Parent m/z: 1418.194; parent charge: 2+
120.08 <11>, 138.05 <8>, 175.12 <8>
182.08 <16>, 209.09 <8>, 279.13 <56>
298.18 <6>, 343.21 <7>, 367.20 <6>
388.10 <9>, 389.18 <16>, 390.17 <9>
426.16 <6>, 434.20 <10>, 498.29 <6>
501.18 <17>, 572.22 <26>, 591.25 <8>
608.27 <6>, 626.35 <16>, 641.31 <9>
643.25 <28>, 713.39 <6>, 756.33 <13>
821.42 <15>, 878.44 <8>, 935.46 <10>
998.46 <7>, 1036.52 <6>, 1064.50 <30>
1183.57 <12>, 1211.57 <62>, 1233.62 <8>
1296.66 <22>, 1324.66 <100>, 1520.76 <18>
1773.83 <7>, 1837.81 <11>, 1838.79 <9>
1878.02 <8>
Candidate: VVQELDHGGEFIPVTSLQSSTGFQPY - 90%
Calculated monoisotopic mass: 2834.3763 Da; Explained intensity: 63%; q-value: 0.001; Organism: Homo sapiens; Measured neutral mass: 2834.373 Da; Termini: one end was not made by the enzyme; Order not fixed by the main ion series: V1-H7, P13-V14, T15-Q24
Assigned peaks:
mz,ion
182.08,y1
279.13,y2
821.42,b7
878.44,b8
935.46,b9
1064.50,b10
1211.57,b11
1324.66,b12
1520.76,b14
389.18,y3-H2O
1183.57,a11
1296.66,a12
298.18,int(PVT)
434.20,int(TGFQ)
626.35,int(PVTSLQ)
120.08,immonium F

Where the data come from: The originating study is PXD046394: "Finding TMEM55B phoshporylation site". organism=Homo sapiens. Sample conditions: strain: U2OS; material: cells; genotype: TMEM55B wild type-GFP expression (adenovirus); treatment: sodium arsenite; dose: 300 µM; time: 2 h; extract: GFP pull-down, gel band, chymotrypsin digest. Acquisition: HCD on Orbitrap Fusion Lumos.